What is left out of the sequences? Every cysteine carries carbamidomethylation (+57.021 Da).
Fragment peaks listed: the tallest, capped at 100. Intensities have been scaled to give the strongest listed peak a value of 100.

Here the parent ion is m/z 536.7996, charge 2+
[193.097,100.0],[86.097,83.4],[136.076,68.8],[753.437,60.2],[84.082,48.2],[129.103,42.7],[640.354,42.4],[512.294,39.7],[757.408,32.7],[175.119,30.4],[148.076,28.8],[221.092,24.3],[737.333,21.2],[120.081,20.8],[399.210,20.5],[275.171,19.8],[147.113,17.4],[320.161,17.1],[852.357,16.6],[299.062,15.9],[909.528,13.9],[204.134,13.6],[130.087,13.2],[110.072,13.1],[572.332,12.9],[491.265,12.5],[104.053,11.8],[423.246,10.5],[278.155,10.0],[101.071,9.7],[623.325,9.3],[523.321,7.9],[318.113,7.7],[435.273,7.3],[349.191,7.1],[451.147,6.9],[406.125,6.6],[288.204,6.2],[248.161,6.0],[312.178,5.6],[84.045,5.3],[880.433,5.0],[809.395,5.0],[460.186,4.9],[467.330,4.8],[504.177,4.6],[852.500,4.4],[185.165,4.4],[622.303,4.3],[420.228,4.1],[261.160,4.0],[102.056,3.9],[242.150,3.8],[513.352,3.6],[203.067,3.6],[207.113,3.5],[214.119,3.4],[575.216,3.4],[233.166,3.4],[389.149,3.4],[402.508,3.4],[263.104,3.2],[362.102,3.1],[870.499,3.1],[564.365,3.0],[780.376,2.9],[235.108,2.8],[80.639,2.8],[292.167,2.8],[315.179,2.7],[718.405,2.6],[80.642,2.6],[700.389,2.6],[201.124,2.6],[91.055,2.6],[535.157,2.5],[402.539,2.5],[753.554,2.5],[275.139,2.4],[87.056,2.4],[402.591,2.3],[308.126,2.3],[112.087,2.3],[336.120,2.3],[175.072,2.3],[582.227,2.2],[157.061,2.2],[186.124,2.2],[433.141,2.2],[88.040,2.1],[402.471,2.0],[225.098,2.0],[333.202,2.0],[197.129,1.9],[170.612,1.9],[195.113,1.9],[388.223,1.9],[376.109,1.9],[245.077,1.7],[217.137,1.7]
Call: YGVLQLSHR, probability 99%
Precursor neutral mass: 1071.585 Da
Order taken from the database: none
Interpreted peaks:
m/z 84.045: imm(Q-NH3)
m/z 86.097: imm(L/I)
m/z 101.071: imm(Q)
m/z 110.072: imm(H)
m/z 112.087: imm(R-NH3)
m/z 136.076: imm(Y)
m/z 175.119: y1+
m/z 193.097: a2+
m/z 201.124: int(LS)
m/z 221.092: b2+
m/z 225.098: int(SH)
m/z 242.150: int(LQ)
m/z 292.167: a3+
m/z 312.178: y2+
m/z 320.161: b3+
m/z 399.210: y3+
m/z 512.294: y4+
m/z 623.325: y5-NH3+
m/z 640.354: y5+
m/z 753.437: y6+
m/z 852.500: y7+
m/z 909.528: y8+

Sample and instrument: Species sampled: Schistosoma mansoni. Sample details: material: esophageal fragment; time: adult, 45 days after mouse infection. Proteins were digested with trypsin.